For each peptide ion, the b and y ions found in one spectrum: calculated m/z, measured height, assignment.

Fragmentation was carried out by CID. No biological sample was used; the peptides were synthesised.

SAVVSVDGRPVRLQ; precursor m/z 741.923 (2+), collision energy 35
258.145   500 <b3>,
357.213   400 <b4>,
413.256   10000 <y7²⁺>,
416.262   200 <y3>,
444.245   200 <b5>,
470.770   200 <y8²⁺>,
515.330   200 <y4>,
563.820   300 <y10²⁺>,
612.383   4500 <y5>,
613.354   1300 <y11²⁺>,
658.341   500 <b7>,
662.888   400 <y12²⁺>,
668.888   700 <b13²⁺>,
698.407   200 <y13²⁺>,
825.505   2900 <y7>,
871.463   1000 <b9>,
940.532   200 <y8>,
1067.584   300 <b11>,
1126.633   300 <y10>,
1336.770   100 <b13>

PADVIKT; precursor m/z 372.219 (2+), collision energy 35
120.066   1500 <y1>,
169.097   2600 <b2>,
230.660   500 <y4²⁺>,
248.160   1899 <y2>,
284.124   4199 <b3>,
312.689   1100 <b6²⁺>,
361.245   1000 <y3>,
383.193   5498 <b4>,
460.313   1100 <y4>,
496.277   10000 <b5>,
575.340   6201 <y5>,
624.372   3301 <b6>,
646.377   2700 <y6>

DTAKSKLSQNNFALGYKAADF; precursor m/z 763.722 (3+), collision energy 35
217.082   164 <b2>,
281.113   820 <y2>,
288.119   492 <b3>,
386.187   656 <y7²⁺>,
416.214   656 <b4>,
423.187   492 <y4>,
480.261   164 <b9²⁺>,
503.246   820 <b5>,
537.283   820 <b10²⁺>,
551.282   3607 <y5>,
551.782   820 <y10²⁺>,
594.304   984 <b11²⁺>,
608.803   656 <y11²⁺>,
631.341   1312 <b6>,
665.825   328 <y12²⁺>,
667.839   4428 <b12²⁺>,
703.357   7542 <b13²⁺>,
714.346   3279 <y6>,
729.854   984 <y13²⁺>,
744.425   1639 <b7>,
771.367   5576 <y7>,
773.370   820 <y14²⁺>,
788.410   1476 <b15²⁺>,
829.912   656 <y15²⁺>,
831.457   656 <b8>,
869.942   3771 <b16²⁺>,
884.451   10000 <y8>,
893.960   1312 <y16²⁺>,
933.989   3443 <b17²⁺>,
937.476   4592 <y17²⁺>,
955.488   8687 <y9>,
959.516   984 <b9>,
969.508   2296 <b18²⁺>,
1001.523   1639 <y18²⁺>,
1005.026   6229 <b19²⁺>,
1037.042   2624 <y19²⁺>,
1062.540   5576 <b20²⁺>,
1073.559   656 <b10>,
1087.566   328 <y20²⁺>,
1102.557   2624 <y10>,
1187.601   328 <b11>,
1216.600   820 <y11>,
1330.643   328 <y12>,
1334.670   164 <b12>

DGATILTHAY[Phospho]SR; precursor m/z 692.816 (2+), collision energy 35
244.093   500 <b3>,
262.151   300 <y2>,
345.140   1000 <b4>,
407.666   500 <y6²⁺>,
440.730   300 <b9²⁺>,
458.225   700 <b5>,
464.208   900 <y7²⁺>,
505.181   1801 <y3>,
520.750   2100 <y8²⁺>,
562.245   500 <b10²⁺>,
571.309   4099 <b6>,
576.218   3899 <y4>,
606.792   1100 <y10²⁺>,
635.303   9600 <y11²⁺>,
672.356   600 <b7>,
713.277   6401 <y5>,
809.415   900 <b8>,
814.324   10000 <y6>,
880.452   1300 <b9>,
927.408   8701 <y7>,
1040.492   1700 <y8>,
1123.482   500 <b10>,
1141.540   600 <y9>,
1210.514   200 <b11>

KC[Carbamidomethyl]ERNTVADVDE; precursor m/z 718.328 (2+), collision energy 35
263.087   800 <y2>,
289.133   100 <b2>,
362.156   400 <y3>,
418.175   100 <b3>,
444.721   800 <b7²⁺>,
477.183   200 <y4>,
480.240   1400 <b8²⁺>,
537.753   10000 <b9²⁺>,
548.220   600 <y5>,
574.277   300 <b4>,
587.288   3899 <b10²⁺>,
644.801   8599 <b11²⁺>,
647.288   200 <y6>,
654.280   600 <y11²⁺>,
688.320   500 <b5>,
789.367   400 <b6>,
862.379   500 <y8>,
888.436   2700 <b7>,
959.473   2100 <b8>,
1018.480   600 <y9>,
1074.500   1700 <b9>,
1147.523   400 <y10>,
1173.568   500 <b10>,
1307.553   1200 <y11>

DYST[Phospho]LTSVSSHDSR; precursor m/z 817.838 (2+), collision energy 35
262.151   3799 <y2>,
279.098   200 <b2>,
366.130   300 <b3>,
377.178   700 <y3>,
394.188   200 <y7²⁺>,
437.704   300 <y8²⁺>,
488.228   400 <y9²⁺>,
514.237   1700 <y4>,
547.144   200 <b4>,
601.269   3000 <y5>,
629.753   3601 <b11²⁺>,
635.277   1700 <y11²⁺>,
678.793   2700 <y12²⁺>,
687.266   500 <b12²⁺>,
688.301   6001 <y6>,
730.782   500 <b13²⁺>,
760.325   10000 <y13²⁺>,
761.275   1200 <b6>,
787.369   2900 <y7>,
848.307   100 <b7>,
874.401   4600 <y8>,
975.449   500 <y9>,
1088.533   300 <y10>,
1258.499   800 <b11>,
1356.579   300 <y12>,
1373.526   3501 <b12>,
1460.558   200 <b13>